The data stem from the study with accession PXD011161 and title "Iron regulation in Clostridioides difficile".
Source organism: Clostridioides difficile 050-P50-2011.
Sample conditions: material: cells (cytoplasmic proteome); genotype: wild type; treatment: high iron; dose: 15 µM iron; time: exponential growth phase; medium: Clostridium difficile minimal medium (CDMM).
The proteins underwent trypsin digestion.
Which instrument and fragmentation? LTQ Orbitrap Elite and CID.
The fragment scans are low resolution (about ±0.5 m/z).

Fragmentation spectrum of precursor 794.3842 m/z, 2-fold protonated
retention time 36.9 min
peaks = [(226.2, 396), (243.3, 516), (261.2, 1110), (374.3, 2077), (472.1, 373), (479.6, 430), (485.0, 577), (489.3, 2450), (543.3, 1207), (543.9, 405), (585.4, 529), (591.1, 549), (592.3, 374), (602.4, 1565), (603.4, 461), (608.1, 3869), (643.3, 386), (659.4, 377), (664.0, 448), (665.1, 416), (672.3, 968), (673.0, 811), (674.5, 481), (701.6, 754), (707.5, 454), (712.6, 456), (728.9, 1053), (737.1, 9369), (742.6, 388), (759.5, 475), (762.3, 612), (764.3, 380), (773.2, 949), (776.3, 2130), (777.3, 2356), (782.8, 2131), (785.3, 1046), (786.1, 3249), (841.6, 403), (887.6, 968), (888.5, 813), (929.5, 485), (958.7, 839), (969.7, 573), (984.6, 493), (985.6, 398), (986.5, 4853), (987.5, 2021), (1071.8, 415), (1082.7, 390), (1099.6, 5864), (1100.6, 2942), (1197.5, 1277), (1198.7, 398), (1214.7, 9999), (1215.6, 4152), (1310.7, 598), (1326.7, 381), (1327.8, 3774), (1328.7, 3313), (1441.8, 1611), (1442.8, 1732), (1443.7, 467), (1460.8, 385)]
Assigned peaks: 261.2 is y2 +NK, 489.3 is y4 +DI, 602.4 is y5 +I, 701.6 is y6 +V, 929.5 is y8 +NN, 543.3 is y9++ +R, 1214.7 is y10 +E, 737.1 is y12++ +EE, 659.4 is b5, 887.6 is b7 +NN, 986.5 is b8 +V, 1099.6 is b9 +I, 1327.8 is b11 +DI, 1441.8 is b12 +N, 243.3 is y2-H2O, 585.4 is y5-NH3, 1326.7 is y11-NH3, 1197.5 is b10-NH3, 1310.7 is b11-NH3, 374.3 is y3 or b3, 608.1 is y10++ or b10++, 785.3 is precursor-H2O++, 603.4 is y5 isotope, 987.5 is b8 isotope, 1100.6 is b9 isotope, 1198.7 is b10-NH3 isotope, 1215.6 is y10 isotope, 1328.7 is b11 isotope, 1442.8 is b12 isotope
Peptide call: DEEERNNVIDINK (confident, 99%)
Modified residues: none; Calculated monoisotopic mass: 1586.7536 Da; Error: +0.1 ppm; Share of listed intensity explained: 73%; Bonds covered: 9 of 12; Stretches of unproven order: D10-I11